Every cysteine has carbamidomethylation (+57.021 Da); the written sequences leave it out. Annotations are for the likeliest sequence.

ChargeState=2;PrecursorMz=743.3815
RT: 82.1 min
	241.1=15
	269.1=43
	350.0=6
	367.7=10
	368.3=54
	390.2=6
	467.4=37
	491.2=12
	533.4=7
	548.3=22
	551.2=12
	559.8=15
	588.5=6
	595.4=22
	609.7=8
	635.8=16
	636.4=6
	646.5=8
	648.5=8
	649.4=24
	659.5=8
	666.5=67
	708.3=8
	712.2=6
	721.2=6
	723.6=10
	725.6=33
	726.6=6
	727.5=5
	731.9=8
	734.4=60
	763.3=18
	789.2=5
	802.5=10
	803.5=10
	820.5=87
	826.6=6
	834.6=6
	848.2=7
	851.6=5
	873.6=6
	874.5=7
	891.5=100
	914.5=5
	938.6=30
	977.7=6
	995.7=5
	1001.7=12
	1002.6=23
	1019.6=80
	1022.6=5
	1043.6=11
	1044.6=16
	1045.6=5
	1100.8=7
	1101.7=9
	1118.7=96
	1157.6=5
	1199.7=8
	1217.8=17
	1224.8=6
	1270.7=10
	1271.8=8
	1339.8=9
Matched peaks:
- 390.2: y3 +QDK
- 491.2: y4 +T
- 548.3: y5 +G
- 763.3: y7 +NT
- 820.5: y8 +G
- 891.5: y9 +A
- 1019.6: y10 +Q
- 1118.7: y11 +V
- 559.8: y11^2
- 1217.8: y12 +V
- 269.1: b2 +(+26.02)-EL
- 368.3: b3 +V
- 467.4: b4 +V
- 595.4: b5 +Q
- 666.5: b6 +A
- 723.6: b7 +G
- 938.6: b9 +NT
- 995.7: b10 +G
- 1224.8: b12 +TQ
- 1339.8: b13 +D
- 802.5: y8-18
- 873.6: y9-18
- 874.5: y9-17
- 1002.6: y10-17
- 1101.7: y11-17
- 1199.7: y12-18
- 648.5: b6-18
- 977.7: b10-18
- 241.1: a2
- 649.4: y6 or b6-17
- 734.4: p-18^2
Match: (+26.02)-ELVVQAGNTGTQDK [strong]
Calculated mass: 1484.7471 Da; Explained intensity: 76%; Bond coverage: 11 of 13; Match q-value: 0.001; From protein: Flagellin (hag, P02968); Taxon: Bacillus subtilis; Observed mass: 1484.748 Da; Order not fixed by the main ion series: E1-L2, N8-T9

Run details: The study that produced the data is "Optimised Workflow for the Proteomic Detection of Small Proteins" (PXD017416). The biological source of the sample is Bacillus subtilis subsp. subtilis str. 168. The sample was digested using trypsin. Fragmentation mode: CID. Fragments were measured at unit resolution, so match them within 0.5 m/z.